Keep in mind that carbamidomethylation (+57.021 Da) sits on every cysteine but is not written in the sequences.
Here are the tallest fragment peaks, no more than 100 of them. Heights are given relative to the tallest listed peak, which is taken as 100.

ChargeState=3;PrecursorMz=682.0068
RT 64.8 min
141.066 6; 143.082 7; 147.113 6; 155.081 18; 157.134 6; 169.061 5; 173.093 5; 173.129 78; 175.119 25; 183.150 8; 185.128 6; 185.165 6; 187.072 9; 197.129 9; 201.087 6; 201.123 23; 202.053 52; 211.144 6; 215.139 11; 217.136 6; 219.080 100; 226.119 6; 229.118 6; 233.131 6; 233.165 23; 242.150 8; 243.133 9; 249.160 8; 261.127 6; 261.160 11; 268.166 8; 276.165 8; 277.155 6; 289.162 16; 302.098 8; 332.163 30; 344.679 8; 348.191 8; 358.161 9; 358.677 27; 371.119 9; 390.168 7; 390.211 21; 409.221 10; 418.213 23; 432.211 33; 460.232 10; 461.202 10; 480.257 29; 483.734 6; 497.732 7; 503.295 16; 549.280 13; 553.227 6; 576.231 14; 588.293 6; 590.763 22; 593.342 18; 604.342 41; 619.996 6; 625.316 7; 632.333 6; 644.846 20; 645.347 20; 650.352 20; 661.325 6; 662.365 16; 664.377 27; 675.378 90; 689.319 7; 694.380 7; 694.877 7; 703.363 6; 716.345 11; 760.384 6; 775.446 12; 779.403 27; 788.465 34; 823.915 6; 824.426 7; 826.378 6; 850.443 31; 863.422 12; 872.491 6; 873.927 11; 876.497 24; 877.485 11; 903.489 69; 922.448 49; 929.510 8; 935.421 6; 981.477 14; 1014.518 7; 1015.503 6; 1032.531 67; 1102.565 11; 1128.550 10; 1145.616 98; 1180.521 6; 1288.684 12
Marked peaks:
y1: 175.119
y3: 409.221
y4: 480.257
y5: 593.342
y6: 664.377
y7: 779.403
y7(2+): 390.211
y8: 850.443
y9: 981.477
y10: 1128.550
y15(2+): 873.927
y16(2+): 922.448
b2: 201.123
a2: 173.129
PPQH internal: 460.232
PPQHQ internal: 588.293
PPQHQQ internal: 716.345
Call: SLPPQHQQFMADALAAYR, 0.99
Mods: none; Elemental formula: C91H138N26O26S; Monoisotopic mass: 2042.9996 Da; Explained intensity: 23%; Cleavages seen: 11 of 17; Source protein: Vitamin K epoxide reductase family/thioredoxin domain protein (MXAN_6339, Q1CYQ9); Protein's organism: Myxococcus xanthus; Neutral mass: 2042.999 Da; Residues whose order the peaks leave open: S1-L2, P4-Q8, A16-Y17

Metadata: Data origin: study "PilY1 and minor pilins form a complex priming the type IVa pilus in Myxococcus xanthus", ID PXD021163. This sample is of Myxococcus xanthus DK 1622 origin. Sample details: strain: DK1622 derivative. Enzyme used for proteolysis: trypsin. Acquired on Q Exactive.